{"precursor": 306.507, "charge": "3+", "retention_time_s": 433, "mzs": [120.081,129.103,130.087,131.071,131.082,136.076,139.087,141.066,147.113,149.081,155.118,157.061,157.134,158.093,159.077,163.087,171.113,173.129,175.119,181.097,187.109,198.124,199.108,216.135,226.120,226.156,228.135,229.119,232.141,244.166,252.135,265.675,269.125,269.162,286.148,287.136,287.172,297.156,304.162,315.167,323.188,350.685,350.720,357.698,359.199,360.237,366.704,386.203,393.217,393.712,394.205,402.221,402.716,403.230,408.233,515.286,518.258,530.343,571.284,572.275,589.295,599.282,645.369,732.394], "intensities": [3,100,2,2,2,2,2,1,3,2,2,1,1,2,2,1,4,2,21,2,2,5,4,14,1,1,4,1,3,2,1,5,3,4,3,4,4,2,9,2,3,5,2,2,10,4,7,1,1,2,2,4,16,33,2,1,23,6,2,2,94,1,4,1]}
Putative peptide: LSKADVER - 0.99
PTMs: none
Cleavages seen: 7 of 7
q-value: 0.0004
Source protein: 26S proteasome non-ATPase regulatory subunit 11 (Psmd11, Q8BG32)
Location: 356-363
Organism: Mus musculus
Measured neutral mass: 916.499 Da
Order taken from the database: none
Fragment ions: {"589.30": "y5", "403.23": "y3", "518.26": "y4", "175.12": "y1", "402.72": "y7++", "216.14": "internal SK", "359.20": "y6++", "304.16": "y2", "350.69": "y6-NH3++", "198.12": "internal SK-H2O", "269.16": "internal SKA-H2O", "287.17": "internal SKA", "287.14": "y2-NH3", "158.09": "y1-NH3", "571.28": "y5-H2O", "572.28": "y5-NH3", "394.21": "y7-NH3++", "173.13": "a2", "393.71": "y7-H2O++", "315.17": "internal KAD", "229.12": "internal VE", "386.20": "y3-NH3", "515.29": "b5"}

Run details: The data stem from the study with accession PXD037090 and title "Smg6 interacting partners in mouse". Material from Mus musculus was analysed. Recorded for this sample: material: testis lysate; treatment: immunoprecipitation with anti-SMG6. The proteins were cleaved with trypsin. Acquired on LTQ Orbitrap Elite with HCD.